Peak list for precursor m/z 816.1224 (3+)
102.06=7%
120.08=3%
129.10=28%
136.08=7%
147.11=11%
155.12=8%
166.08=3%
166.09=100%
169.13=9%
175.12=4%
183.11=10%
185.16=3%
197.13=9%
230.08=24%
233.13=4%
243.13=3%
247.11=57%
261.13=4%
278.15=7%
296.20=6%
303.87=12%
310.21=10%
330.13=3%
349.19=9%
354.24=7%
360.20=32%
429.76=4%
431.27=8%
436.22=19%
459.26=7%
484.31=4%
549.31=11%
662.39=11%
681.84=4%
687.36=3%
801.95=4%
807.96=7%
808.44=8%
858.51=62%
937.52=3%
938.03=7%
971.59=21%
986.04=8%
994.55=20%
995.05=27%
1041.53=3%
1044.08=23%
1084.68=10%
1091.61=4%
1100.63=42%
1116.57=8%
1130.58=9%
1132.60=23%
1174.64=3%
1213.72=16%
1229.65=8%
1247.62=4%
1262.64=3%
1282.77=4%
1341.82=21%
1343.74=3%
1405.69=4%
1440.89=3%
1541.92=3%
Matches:
* VM(+15.99)LVNSMNTVKELLPVLISAMK, probability 0.99
Calculated monoisotopic mass: 2445.3409 Da | Error: +1.8 ppm | Bonds covered: 17 of 21 | Protein's organism: Homo sapiens | Precursor neutral mass: 2445.345 Da | Stretches of unproven order: V1-M2, S6-N8, P15-V16
Peak labels:
102.06	immonium E
129.10	y1-H2O
147.11	y1
169.13	PV-CO internal
183.11	b2-CH4SO
197.13	PV internal
243.13	EL internal
247.11	b2
261.13	y2-NH3
278.15	y2
296.20	b3-CH4SO
310.21	LPV internal
349.19	y3
360.20	b3
429.76	y8++
431.27	a4
436.22	y4
459.26	b4
484.31	KELL internal
549.31	y5
662.39	y6
681.84	b12++
858.51	y8
937.52	y17++
971.59	y9
986.04	y18-NH3++
994.55	y18++
995.05	y18++ 13C
1041.53	b10-CH4SO
1044.08	y19++
1084.68	y10
1091.61	y20-H2O++
1100.63	y20++
1213.72	y11
1341.82	y12
1440.89	y13
1541.92	y14

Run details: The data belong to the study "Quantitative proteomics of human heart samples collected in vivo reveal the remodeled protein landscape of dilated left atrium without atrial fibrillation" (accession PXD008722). The sample originates from Homo sapiens. Experimental condition: material: right atrium biopsy; clinical group: mitral valve regurgitation; fraction: 7. Enzymatic digestion was performed using trypsin. Precursors were fragmented using HCD; instrument: Q Exactive.